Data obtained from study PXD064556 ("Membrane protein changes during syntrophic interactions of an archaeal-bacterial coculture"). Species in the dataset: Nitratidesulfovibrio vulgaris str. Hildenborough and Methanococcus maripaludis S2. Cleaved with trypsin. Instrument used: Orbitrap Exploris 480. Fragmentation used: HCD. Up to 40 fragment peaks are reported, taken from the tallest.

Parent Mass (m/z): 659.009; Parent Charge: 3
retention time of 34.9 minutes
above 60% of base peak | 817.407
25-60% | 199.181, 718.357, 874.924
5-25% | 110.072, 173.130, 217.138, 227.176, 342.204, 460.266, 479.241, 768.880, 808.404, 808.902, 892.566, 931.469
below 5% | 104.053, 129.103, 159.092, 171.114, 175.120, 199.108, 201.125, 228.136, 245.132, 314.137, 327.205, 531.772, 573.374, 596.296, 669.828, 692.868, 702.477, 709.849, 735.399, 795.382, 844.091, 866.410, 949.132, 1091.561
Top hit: LLDPTPFELSGMVDRER - 99%
Modifications: none
Calculated mass: 1973.9881 Da
Explained intensity: 79%
Bonds covered: 10 of 16
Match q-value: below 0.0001
Peak annotations:
  175.120 y1
  460.266 y3
  531.772 y9 2+
  596.296 y10 2+
  669.828 y11 2+
  718.357 y12 2+
  768.880 y13 2+
  817.407 y14 2+
  874.924 y15 2+
  931.469 y16 2+
  227.176 b2
  342.204 b3
  709.849 y12-NH3 2+
  808.404 y14-H2O 2+
  808.902 y14-NH3 2+
  866.410 y15-NH3 2+
  199.181 a2
  171.114 int(PT-CO)
  173.130 int(LS-CO)
  199.108 int(PT)
  201.125 int(LS)
  314.137 int(DPT)
  104.053 immonium M